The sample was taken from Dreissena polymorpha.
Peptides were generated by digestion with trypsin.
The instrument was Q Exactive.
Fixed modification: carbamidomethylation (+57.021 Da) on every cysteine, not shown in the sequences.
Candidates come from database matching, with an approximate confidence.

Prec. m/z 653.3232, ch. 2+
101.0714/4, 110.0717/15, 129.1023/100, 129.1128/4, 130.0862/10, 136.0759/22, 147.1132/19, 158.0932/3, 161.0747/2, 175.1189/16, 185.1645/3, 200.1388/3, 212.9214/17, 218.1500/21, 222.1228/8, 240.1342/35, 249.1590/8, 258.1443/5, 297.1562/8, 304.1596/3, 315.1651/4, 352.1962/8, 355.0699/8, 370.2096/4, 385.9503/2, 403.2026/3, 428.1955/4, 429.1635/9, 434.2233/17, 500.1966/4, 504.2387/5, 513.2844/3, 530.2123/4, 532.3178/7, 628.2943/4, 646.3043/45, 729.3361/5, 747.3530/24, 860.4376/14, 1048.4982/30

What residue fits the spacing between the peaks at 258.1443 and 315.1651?
The separation is 57.0208, consistent with glycine (G) at residue mass 57.0215.

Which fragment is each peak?
- y1-H2O, 129.1023
- y6, 646.3043
- b2-H2O, 240.1342
- y10, 1048.4982
- y7, 747.3530
- y2, 218.1500
- y1, 147.1132
- y4, 434.2233
- y8, 860.4376
- y1-NH3, 130.0862
- PDTD internal, 429.1635
- b3-H2O, 297.1562
- b2, 258.1443
- y7-H2O, 729.3361
- b4-H2O, 428.1955
- PDTDA internal, 500.1966
- y6-H2O, 628.2943
- b3, 315.1651
- GMIT internal, 403.2026
- y2-H2O, 200.1388

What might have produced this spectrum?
{"EKGMITPDTDAK": "almost certain"}